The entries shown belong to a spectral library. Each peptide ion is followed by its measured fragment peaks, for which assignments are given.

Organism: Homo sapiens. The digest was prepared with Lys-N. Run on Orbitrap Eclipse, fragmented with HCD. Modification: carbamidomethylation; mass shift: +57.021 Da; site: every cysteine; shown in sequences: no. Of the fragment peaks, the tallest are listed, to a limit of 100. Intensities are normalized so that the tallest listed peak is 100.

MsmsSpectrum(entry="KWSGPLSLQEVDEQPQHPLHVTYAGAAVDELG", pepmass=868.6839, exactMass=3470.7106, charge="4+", peaks=[(129.102, 32), (159.092, 8, "imm W"), (171.113, 5, "y2-H2O"), (185.056, 8), (189.123, 52, "y2"), (197.129, 7), (215.102, 15, "int. VD"), (217.081, 9, "int. DE-CO"), (225.124, 6), (229.029, 7), (245.076, 49, "int. DE"), (286.139, 10, "int. AVD"), (298.154, 10, "b2-NH3"), (315.182, 8, "b2"), (344.144, 9, "int. EVD"), (358.161, 6, "int. DEL"), (378.705, 5, "b7++"), (402.212, 5, "b3"), (563.798, 8, "b10++"), (601.304, 6), (636.823, 9), (669.370, 16, "b6"), (670.844, 6, "b12++"), (672.341, 7), (738.393, 12, "b7-H2O"), (756.399, 23, "b7"), (769.725, 14, "b20+++"), (770.046, 10), (770.390, 5), (779.392, 10), (799.395, 5, "b14++"), (802.745, 10, "b21+++"), (830.430, 16), (831.079, 11), (836.428, 25, "b22+++"), (836.753, 28), (858.415, 7), (875.780, 7), (881.454, 10), (884.778, 17), (890.782, 16, "b23+++"), (907.944, 11), (909.128, 7), (910.484, 7), (914.461, 37, "b24+++"), (919.125, 6), (927.462, 10), (933.469, 98, "b25+++"), (937.456, 6), (947.815, 18), (951.479, 16), (951.799, 10), (957.150, 100, "b26+++"), (965.452, 10, "y10"), (966.472, 10), (971.492, 6, "b17-H2O++"), (972.475, 9), (975.164, 7), (975.481, 9), (980.495, 12, "b17++"), (980.827, 61, "b27+++"), (997.548, 12, "b9"), (1013.858, 5, "b28+++"), (1014.186, 12, "b28+++ 13C"), (1015.001, 7), (1046.521, 9), (1052.196, 52, "b29+++"), (1079.519, 11), (1080.006, 7), (1095.209, 8, "b30+++"), (1126.586, 14, "b10"), (1144.044, 5), (1144.567, 8), (1154.088, 14, "b20++"), (1195.614, 10), (1201.610, 5), (1203.614, 15, "b21++"), (1225.655, 11, "b11"), (1245.103, 8), (1245.644, 9, "b22-NH3++"), (1254.140, 10, "b22++"), (1272.648, 7), (1278.148, 7), (1278.624, 6), (1313.671, 8), (1314.149, 7), (1326.675, 5, "b23-H2O++"), (1335.678, 9, "b23++"), (1336.173, 16, "b23++ 13C"), (1340.683, 15, "b12"), (1343.700, 6), (1371.183, 15, "b24++"), (1399.703, 9, "b25++"), (1420.699, 9), (1435.223, 16, "b26++"), (1469.738, 9, "b13"), (1470.736, 22, "b27++"), (1557.781, 11), (1597.795, 18, "b14"), (1598.773, 11)])
How sure: near certain

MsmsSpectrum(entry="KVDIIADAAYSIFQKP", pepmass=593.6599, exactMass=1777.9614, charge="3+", peaks=[(120.081, 42, "imm F"), (129.067, 7), (129.102, 51), (136.075, 100, "imm Y"), (143.081, 7), (156.396, 4), (159.077, 7), (165.102, 10), (173.128, 13), (187.071, 12), (199.108, 8), (201.123, 8), (227.104, 11), (229.022, 25), (239.150, 14), (240.134, 17), (244.166, 21, "y2"), (251.103, 7), (257.160, 11), (276.134, 37), (346.174, 7), (346.511, 12), (348.191, 5, "int. SIF"), (355.070, 18), (365.217, 6), (367.847, 7), (387.200, 7), (389.218, 7, "int. IFQ"), (404.227, 12, "int. FQK"), (443.860, 5), (456.281, 11, "b4"), (476.251, 6, "int. SIFQ"), (486.109, 6), (501.286, 8), (519.272, 51), (519.767, 15), (520.284, 10), (536.294, 7), (536.790, 8), (541.368, 8, "a5"), (551.264, 20), (564.802, 8), (565.299, 9, "b11-H2O++"), (569.365, 17, "b5"), (591.700, 6), (601.357, 5), (626.516, 7), (629.336, 7), (629.825, 7), (632.377, 9, "y5"), (640.409, 11, "b6"), (658.329, 11), (659.347, 6), (670.341, 9), (676.335, 6), (681.847, 10), (682.096, 9), (684.851, 6), (689.346, 6), (693.848, 13), (696.377, 6), (697.841, 10), (698.094, 8), (708.382, 6), (719.405, 23, "y6"), (720.393, 7), (726.359, 12), (726.609, 8), (727.430, 5, "a7"), (742.379, 15), (755.430, 37, "b7"), (758.376, 14), (766.645, 14), (782.875, 6), (784.427, 10), (826.470, 42, "b8"), (844.422, 11), (867.457, 6), (882.471, 11, "y7"), (883.460, 8), (897.506, 44, "b9"), (900.460, 9), (900.963, 15), (903.113, 7), (964.989, 13), (1014.006, 6), (1129.600, 11)])
How sure: near certain